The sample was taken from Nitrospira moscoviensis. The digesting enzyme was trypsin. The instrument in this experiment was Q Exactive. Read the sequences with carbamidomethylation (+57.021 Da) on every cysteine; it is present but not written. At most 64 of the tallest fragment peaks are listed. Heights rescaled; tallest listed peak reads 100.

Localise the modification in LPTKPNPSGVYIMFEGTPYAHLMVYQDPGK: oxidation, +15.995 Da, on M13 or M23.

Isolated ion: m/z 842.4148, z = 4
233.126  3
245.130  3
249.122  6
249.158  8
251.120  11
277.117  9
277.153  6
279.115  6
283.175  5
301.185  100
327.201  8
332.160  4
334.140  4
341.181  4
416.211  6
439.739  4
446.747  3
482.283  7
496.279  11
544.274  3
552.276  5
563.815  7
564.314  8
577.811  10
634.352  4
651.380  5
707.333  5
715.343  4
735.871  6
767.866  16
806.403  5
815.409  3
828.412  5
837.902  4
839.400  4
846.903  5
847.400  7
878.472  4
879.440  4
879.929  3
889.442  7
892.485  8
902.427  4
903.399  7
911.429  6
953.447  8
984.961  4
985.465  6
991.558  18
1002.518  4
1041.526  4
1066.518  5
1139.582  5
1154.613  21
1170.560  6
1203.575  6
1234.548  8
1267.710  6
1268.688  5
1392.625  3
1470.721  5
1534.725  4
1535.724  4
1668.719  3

site: M23 | peptide: LPTKPNPSGVYIMFEGTPYAHLM(ox)VYQDPGK. Localization to M23 is in line with y13++ at 767.866, y16++ at 911.429 and y8 at 953.447; localization to M13 is not.

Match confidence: firm, 99%
Identified fragments: 245.130 is int. IM, 249.122 is int. FE-CO, 249.158 is int. YI-CO, 251.120 is int. MF-CO, 277.117 is int. FE, 277.153 is int. YI, 279.115 is int. MF, 283.175 is y3-H2O, 301.185 is y3, 327.201 is int. PTK, 332.160 is int. PYA, 334.140 is int. FEG, 341.181 is int. PSGV, 416.211 is y4, 446.747 is b9++, 496.279 is b10++, 544.274 is y5, 552.276 is int. PNPSGV, 577.811 is b11++, 634.352 is b12++, 651.380 is b6, 707.333 is y6, 735.871 is y13-CH4SO++, 767.866 is y13++, 806.403 is y7, 837.902 is parent-H2O++++, 846.903 is y15++, 847.400 is y15++ isotope, 889.442 is y8-CH4SO, 892.485 is b9, 902.427 is y16-H2O++, 911.429 is y16++, 953.447 is y8, 984.961 is y17++, 985.465 is y17++ isotope, 991.558 is b10, 1002.518 is y9-CH4SO, 1066.518 is y9, 1139.582 is y10-CH4SO, 1154.613 is b11, 1203.575 is y10, 1267.710 is b12, 1534.725 is y13, 1535.724 is y13 isotope